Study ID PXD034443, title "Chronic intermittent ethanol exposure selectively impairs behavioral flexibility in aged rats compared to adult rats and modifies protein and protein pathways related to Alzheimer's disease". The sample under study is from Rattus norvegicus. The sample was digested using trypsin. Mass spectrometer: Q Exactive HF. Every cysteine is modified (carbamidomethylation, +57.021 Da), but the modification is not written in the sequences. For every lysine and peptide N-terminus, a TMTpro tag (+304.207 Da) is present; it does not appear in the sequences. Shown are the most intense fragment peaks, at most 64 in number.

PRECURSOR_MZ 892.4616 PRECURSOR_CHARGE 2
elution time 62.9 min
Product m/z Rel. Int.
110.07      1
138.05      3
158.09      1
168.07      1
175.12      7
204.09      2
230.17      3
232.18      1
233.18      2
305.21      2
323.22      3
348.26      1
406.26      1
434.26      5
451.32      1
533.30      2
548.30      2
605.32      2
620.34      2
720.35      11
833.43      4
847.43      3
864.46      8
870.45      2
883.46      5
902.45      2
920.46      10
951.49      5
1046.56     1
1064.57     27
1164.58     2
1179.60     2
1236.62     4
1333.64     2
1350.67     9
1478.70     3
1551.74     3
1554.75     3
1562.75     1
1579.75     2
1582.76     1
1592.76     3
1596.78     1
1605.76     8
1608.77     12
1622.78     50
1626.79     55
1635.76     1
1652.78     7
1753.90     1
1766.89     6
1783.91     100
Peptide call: ENGDLSPFSGTSLR
ID confidence: 0.99
Elemental formula: C70[13C]7H123N19[15N]2O27 | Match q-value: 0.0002 | Source protein: 1-phosphatidylinositol 4,5-bisphosphate phosphodiesterase gamma-1 (Plcg1, P10686) | Residues: 1216-1229 | Species: Rattus norvegicus
Marked peaks: {"158.09": "y1-NH3", "175.12": "y1", "305.21": "whole tag", "406.26": "a1", "434.26": "b1", "533.30": "y5", "548.30": "b2", "605.32": "b3", "620.34": "y6", "720.35": "b4", "833.43": "b5", "847.43": "y8-NH3", "864.46": "y8", "883.46": "precursor-H2O^2", "902.45": "b6-H2O", "920.46": "b6", "951.49": "y9", "1046.56": "y10-H2O", "1064.57": "y10", "1164.58": "b8", "1179.60": "y11", "1236.62": "y12", "1333.64": "y13-NH3", "1350.67": "y13", "1478.70": "b12-H2O", "1783.91": "precursor"}